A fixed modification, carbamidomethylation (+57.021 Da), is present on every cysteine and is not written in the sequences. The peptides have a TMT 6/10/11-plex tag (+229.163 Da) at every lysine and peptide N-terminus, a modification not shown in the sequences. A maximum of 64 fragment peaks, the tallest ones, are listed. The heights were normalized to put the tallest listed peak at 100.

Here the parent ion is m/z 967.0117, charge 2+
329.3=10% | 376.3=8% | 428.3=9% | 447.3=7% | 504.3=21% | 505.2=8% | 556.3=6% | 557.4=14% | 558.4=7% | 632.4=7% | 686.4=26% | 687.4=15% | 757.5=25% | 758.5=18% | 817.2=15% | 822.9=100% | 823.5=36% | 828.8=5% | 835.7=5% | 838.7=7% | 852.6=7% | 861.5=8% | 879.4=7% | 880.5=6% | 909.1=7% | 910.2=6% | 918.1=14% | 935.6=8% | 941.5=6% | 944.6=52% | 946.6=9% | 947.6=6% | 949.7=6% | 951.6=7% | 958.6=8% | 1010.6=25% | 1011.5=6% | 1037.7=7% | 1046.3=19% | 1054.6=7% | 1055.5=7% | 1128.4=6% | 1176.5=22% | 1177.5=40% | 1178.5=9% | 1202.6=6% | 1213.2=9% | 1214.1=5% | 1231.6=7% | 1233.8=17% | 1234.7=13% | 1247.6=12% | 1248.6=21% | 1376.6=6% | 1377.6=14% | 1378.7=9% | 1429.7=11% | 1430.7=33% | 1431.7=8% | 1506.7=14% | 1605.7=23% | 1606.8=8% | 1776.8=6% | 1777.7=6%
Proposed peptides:
1. VVEEAPSIFLDAET(+27.99)R	good, 85%
2. something unlisted	speculative, 15%
Mass error: +2.3 ppm
Intensity explained: 24%
Organism: Homo sapiens
Explained peaks: y4 = 504.3 | y7 = 879.4 | y10 = 1176.5 | y11 = 1247.6 | y12 = 1376.6 | b1 = 329.3 | b2 = 428.3 | b3 = 557.4 | b4 = 686.4 | b5 = 757.5 | b7 = 941.5 | b8 = 1054.6 | b11 = 1429.7 | y7-H2O = 861.5 | y4 iso1 = 505.2 | b3 iso1 = 558.4 | b4 iso1 = 687.4

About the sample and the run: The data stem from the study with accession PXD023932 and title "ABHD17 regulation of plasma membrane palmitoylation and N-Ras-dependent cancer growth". Sample origin: Homo sapiens. The protein sample was treated with trypsin for digestion. Fragmentation was carried out by CID. Low-resolution MS/MS; allow 0.5 m/z on fragment masses.